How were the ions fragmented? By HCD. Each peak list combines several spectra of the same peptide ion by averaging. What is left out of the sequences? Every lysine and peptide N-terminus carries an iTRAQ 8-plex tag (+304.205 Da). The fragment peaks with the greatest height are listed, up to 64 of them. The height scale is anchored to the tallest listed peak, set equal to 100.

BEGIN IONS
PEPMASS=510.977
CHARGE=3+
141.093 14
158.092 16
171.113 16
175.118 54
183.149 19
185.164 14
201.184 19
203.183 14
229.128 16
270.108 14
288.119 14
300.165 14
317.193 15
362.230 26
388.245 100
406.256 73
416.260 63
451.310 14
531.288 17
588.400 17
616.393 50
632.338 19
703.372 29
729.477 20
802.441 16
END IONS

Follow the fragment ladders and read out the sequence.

Precursor at m/z 510.977 and 3+, hence neutral mass 1529.909 Da.

y series, C-terminal end first, starting from the mass of water plus a proton (19.018):
y1 175.118: +156.100 = R
y3 317.193: +142.075 = perhaps A + A
y4 416.260: +99.067 = V
y5 531.288: +115.028 = D
y6 632.338: +101.050 = T
y7 703.372: +71.034 = A
y8 802.441: +99.069 = V
Gap between the last y ion and the whole peptide (MH+): 728.48 = residues left unassigned

b ions read from the N-terminal end; the starting point is a proton (1.007):
b1 406.256: +405.249 = T with the terminal +304.21
b3 616.393: +210.137 = a gap that fits L/I + P (order open)
b4 729.477: +113.084 = L/I

Result: T<gap 210.137>LVATDV<gap 142.075>R, incomplete where a mass is shown. I and L are not distinguished.

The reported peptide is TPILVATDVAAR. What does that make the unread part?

PI accounts for the 210.137 gap (calc. 210.137).
AA accounts for the 142.075 gap (calc. 142.074).
Whole peptide: calculated 1529.908 Da, measured 1529.909.

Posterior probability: 99%
Identified fragments:
158.09	y1-NH3
171.11	VA internal
175.12	y1
229.13	y2-NH3
270.11	ATD-H2O internal
288.12	ATD internal
300.17	y3-NH3
317.19	y3
406.26	b1
416.26	y4
531.29	y5
588.40	a3
616.39	b3
632.34	y6
703.37	y7
729.48	b4
802.44	y8